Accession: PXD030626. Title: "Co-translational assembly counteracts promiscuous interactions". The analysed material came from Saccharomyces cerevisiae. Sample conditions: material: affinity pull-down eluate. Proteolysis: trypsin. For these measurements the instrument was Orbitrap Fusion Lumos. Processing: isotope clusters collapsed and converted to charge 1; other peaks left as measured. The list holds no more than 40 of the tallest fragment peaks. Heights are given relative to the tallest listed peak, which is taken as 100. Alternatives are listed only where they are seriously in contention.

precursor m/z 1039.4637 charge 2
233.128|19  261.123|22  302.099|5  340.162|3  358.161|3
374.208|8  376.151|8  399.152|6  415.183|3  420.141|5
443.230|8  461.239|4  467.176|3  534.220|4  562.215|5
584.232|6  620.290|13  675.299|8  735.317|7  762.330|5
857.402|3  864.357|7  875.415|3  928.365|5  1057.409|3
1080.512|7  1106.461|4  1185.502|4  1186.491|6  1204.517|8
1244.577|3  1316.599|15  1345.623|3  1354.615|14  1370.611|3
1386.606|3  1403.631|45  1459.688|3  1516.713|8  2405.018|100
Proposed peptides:
1) GEDPYISLPNQEDSQEEK (secure)
Modified residues: none
Molecular formula: C87H132N22O37
Monoisotopic mass: 2076.9124 Da
Precursor mass error: +0.2 ppm
Intensity explained: 46%
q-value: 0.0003
Measured neutral mass: 2076.913 Da
Order not fixed by the main ion series: G1-D3, N10-Q11, S14-K18
Peak identities: b(3) 302.099 | int. PNQ 340.162 | int. PYI 374.208 | int. DPY 376.151 | b(4) 399.152 | int. PYIS 461.239 | a(5) 534.220 | b(5) 562.215 | int. PNQED 584.232 | y(5) 620.290 | b(6) 675.299 | y(6) 735.317 | b(7) 762.330 | b(8)-H2O 857.402 | y(7) 864.357 | b(8) 875.415 | y(9) 1106.461 | y(10)-H2O 1185.502 | y(10)-NH3 1186.491 | y(11) 1316.599 | y(12)-NH3 1386.606 | y(12) 1403.631 | y(13) 1516.713